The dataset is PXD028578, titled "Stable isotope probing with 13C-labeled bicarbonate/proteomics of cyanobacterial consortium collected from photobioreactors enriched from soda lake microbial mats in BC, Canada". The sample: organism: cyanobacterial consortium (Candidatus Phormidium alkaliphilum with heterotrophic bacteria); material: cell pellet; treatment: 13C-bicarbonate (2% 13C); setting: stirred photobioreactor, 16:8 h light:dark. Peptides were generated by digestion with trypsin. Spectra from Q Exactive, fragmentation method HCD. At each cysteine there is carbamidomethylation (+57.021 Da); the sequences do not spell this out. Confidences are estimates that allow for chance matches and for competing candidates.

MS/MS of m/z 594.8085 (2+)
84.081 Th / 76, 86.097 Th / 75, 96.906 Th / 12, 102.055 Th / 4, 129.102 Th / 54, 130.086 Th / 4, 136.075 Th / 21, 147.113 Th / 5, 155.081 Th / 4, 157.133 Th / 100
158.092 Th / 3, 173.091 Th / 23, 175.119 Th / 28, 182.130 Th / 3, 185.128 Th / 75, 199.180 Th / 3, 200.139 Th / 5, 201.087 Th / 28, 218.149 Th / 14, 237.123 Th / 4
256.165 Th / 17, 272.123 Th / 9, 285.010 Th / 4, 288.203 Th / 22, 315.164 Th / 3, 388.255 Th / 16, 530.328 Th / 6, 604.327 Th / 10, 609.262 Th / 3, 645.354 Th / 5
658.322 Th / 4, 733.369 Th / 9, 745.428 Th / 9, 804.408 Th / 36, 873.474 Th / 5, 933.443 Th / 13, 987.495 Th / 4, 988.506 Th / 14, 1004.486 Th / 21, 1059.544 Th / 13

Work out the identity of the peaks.
y1 +K 147.113, y2 +A 218.149, y4 +GI 388.255, y6 +TD 604.327, y7 +E 733.369, y8 +A 804.408, y9 +E 933.443, y10 +A 1004.486, b2 +AL 185.128, b3 +A 256.165, y1-H2O 129.102, y1-NH3 130.086, y2-H2O 200.139, a2 157.133, internal-AE-CO 173.091, internal-AE 201.087, internal-AEA 272.123, K-NH3 immonium 84.081, L/I immonium 86.097, E immonium 102.055

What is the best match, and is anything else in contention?
ALAEAETDGIAK 0.99

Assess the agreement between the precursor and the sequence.
That is an error of -0.8 ppm, since the calculated m/z is 594.8090.

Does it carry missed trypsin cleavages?
Count: 0.